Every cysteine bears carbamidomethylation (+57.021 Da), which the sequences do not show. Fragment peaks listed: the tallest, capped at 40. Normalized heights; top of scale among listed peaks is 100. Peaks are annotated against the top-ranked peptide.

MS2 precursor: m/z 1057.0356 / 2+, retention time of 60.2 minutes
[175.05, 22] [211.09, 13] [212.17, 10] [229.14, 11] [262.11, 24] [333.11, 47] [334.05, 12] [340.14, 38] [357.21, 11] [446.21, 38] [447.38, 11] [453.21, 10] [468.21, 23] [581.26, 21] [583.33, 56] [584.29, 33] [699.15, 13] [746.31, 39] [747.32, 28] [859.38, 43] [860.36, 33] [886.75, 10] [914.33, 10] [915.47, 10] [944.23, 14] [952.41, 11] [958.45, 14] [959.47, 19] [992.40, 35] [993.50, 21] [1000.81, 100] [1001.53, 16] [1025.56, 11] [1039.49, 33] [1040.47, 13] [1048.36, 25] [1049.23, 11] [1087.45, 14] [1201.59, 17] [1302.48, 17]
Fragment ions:
* 175.05 = y1+
* 262.11 = y2+
* 333.11 = y3+
* 446.21 = y4+
* 583.33 = y5+
* 746.31 = y6+
* 859.38 = y7+
* 958.45 = y8+
* 952.41 = y17++
* 1000.81 = y18++
* 211.09 = b2+
* 453.21 = b5+
* 581.26 = b6+
* 447.38 = y4+ isotope
Candidates: {"IPGGQQCATNQVLYHLASR": "high, 99%"}
Modified residues: only the fixed ones
Molecular formula: C90H145N29O28S
Error: +1.5 ppm
Share of listed intensity explained: 48%
Bonds covered: 12 of 18
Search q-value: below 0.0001
Observed mass: 2112.057 Da

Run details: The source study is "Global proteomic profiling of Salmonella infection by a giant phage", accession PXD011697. The biological source of the sample is Salmonella phage SPN3US. Conditions of this sample: material: cells; medium: M9CA medium with glucose. Digestion was done with trypsin. MS instrument: Orbitrap Fusion Lumos. Fragment tolerance: 0.5 m/z.